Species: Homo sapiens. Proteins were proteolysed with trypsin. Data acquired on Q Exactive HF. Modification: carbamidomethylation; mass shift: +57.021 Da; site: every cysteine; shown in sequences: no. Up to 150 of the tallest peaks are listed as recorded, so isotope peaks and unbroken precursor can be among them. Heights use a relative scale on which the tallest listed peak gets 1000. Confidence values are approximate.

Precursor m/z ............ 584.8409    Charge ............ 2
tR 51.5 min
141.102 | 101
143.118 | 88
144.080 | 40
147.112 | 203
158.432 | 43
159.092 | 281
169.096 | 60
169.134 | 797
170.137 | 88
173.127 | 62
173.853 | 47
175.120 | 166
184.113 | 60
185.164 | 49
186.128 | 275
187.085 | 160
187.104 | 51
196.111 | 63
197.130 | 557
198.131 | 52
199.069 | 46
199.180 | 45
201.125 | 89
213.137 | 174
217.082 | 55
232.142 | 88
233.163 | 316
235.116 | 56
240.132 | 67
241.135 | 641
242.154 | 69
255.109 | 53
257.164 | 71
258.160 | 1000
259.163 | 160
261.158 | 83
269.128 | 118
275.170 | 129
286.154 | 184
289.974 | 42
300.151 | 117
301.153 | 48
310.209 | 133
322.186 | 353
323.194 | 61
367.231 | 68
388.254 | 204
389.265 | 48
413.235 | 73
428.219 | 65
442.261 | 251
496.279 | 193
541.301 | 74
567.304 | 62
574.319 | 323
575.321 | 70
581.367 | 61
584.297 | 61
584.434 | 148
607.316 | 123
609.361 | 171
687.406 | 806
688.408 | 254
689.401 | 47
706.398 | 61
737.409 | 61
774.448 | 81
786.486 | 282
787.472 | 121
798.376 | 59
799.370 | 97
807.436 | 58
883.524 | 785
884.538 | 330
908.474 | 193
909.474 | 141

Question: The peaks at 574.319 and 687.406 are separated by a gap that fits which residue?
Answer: Spacing 113.087 -> leucine or isoleucine (L/I), residue mass 113.084.

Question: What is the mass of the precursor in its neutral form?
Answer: First m/z − 1.00728, then × 2: 1167.667 Da.

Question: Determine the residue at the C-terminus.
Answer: The residue is lysine (K).

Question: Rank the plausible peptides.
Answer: WVPVLGELQK (confidence 99%)

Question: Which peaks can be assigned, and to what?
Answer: y1 at 147.112; imm W at 159.092; a2 at 258.160; a2 iso1 at 259.163; y2 at 275.170; b2 at 286.154; int PVL at 310.209; int PVLG at 367.231; y3 at 388.254; y8^2+ at 442.261; int PVLGE at 496.279; y5 at 574.319; y5 iso1 at 575.321; int PVLGEL at 609.361; y6 at 687.406; y6 iso1 at 688.408; y8 at 883.524